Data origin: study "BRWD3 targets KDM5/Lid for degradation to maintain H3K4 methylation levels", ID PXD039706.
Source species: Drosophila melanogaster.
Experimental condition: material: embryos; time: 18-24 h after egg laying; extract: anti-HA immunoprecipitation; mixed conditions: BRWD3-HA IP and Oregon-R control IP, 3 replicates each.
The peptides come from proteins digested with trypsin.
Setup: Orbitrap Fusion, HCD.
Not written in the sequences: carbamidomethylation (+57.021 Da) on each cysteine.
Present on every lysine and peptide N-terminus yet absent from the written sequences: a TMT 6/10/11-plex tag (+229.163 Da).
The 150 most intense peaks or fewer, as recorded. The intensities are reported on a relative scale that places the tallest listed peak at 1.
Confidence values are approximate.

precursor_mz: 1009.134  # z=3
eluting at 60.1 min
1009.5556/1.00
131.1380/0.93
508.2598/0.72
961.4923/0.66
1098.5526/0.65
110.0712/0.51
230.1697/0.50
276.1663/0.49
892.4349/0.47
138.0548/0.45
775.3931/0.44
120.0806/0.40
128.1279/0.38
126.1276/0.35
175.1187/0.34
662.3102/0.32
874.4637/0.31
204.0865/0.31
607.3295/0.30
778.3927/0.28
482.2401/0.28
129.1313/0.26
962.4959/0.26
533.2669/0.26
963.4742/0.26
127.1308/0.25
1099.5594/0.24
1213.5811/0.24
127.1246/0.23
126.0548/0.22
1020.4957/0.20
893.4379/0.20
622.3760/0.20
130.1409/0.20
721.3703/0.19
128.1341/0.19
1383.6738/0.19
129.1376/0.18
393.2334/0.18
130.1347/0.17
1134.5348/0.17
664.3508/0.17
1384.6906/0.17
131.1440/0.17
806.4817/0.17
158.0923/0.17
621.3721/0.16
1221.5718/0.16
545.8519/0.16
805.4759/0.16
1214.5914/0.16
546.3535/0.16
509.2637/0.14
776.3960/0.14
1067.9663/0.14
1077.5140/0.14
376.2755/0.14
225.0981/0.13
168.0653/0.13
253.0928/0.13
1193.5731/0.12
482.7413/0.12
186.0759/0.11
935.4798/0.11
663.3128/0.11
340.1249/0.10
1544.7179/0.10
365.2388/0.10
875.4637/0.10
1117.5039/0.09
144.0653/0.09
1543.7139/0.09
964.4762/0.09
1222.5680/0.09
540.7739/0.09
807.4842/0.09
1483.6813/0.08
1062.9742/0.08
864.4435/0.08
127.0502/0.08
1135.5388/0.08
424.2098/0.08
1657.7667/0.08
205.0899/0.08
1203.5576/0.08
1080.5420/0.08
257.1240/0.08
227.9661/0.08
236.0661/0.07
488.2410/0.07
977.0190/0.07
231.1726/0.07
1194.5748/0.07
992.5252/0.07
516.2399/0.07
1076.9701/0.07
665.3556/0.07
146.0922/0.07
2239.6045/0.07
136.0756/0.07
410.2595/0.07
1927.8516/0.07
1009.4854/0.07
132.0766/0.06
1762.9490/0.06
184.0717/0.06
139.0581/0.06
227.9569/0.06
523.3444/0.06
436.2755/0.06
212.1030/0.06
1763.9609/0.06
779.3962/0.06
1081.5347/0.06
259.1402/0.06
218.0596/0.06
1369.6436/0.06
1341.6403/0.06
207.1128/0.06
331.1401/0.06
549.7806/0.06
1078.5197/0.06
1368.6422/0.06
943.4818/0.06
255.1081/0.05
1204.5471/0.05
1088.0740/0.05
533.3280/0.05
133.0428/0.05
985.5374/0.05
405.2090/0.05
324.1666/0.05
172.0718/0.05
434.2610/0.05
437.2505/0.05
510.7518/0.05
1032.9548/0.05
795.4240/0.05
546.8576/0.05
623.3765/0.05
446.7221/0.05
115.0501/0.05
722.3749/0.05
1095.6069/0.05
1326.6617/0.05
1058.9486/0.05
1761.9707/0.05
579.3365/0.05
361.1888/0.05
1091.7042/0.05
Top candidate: YDVGGGNAGGGSFNCGLDHSVIEQETR (99%)
PTMs: only the fixed ones
Monoisotopic mass: 3024.3835 Da
Protein match: Rootletin, isoform D (Root, Q9VCD1)
Organism: Drosophila melanogaster
Order taken from the database: none
Annotation: 175.12 -> y_1, 276.17 -> y_2, 405.21 -> y_3, 533.27 -> y_4, 662.31 -> y_5, 775.39 -> y_6, 874.46 -> y_7, 961.49 -> y_8, 1098.55 -> y_9, 549.78 -> y_9++, 1213.58 -> y_10, 1326.66 -> y_11, 1383.67 -> y_12, 1543.71 -> y_13, 1657.77 -> y_14, 393.23 -> b_1, 508.26 -> b_2, 607.33 -> b_3, 664.35 -> b_4, 721.37 -> b_5, 778.39 -> b_6, 892.43 -> b_7, 963.47 -> b_8, 1020.50 -> b_9, 1077.51 -> b_10, 1134.53 -> b_11, 1221.57 -> b_12, 1368.64 -> b_13, 1927.85 -> b_18, 1032.95 -> b_19++, 158.09 -> y_1-NH3, 259.14 -> y_2-NH3, 516.24 -> y_4-NH3, 943.48 -> y_8-H2O, 1080.54 -> y_9-H2O, 540.77 -> y_9-H2O++, 1117.50 -> b_11-NH3, 1203.56 -> b_12-H2O, 1067.97 -> b_20-NH3++, 365.24 -> a_1, 579.34 -> a_3, 864.44 -> a_7, 935.48 -> a_8, 1193.57 -> a_12, 115.05 -> internal GG, 172.07 -> internal GN, 218.06 -> internal CG, 225.10 -> internal HS, 253.09 -> internal DH, 324.17 -> internal HSV, 340.12 -> internal DHS, 437.25 -> internal HSVI, 110.07 -> imm H, 120.08 -> imm F, 133.04 -> imm C(cam), 136.08 -> imm Y, 230.17 -> whole tag, 126.13 -> reporter, 127.12 -> reporter, 127.13 -> reporter, 128.13 -> reporter, 128.13 -> reporter, 129.13 -> reporter, 129.14 -> reporter, 130.13 -> reporter, 130.14 -> reporter, 131.14 -> reporter, 131.14 -> reporter, 231.17 -> whole tag 13C, 509.26 -> b_2 13C, 663.31 -> y_5 13C, 665.36 -> b_4 13C, 722.37 -> b_5 13C, 776.40 -> y_6 13C, 779.40 -> b_6 13C, 875.46 -> y_7 13C, 893.44 -> b_7 13C, 962.50 -> y_8 13C, 964.48 -> b_8 13C, 1078.52 -> b_10 13C, 1099.56 -> y_9 13C, 1135.54 -> b_11 13C, 1194.57 -> a_12 13C, 1214.59 -> y_10 13C, 1222.57 -> b_12 13C, 1369.64 -> b_13 13C, 1544.72 -> y_13 13C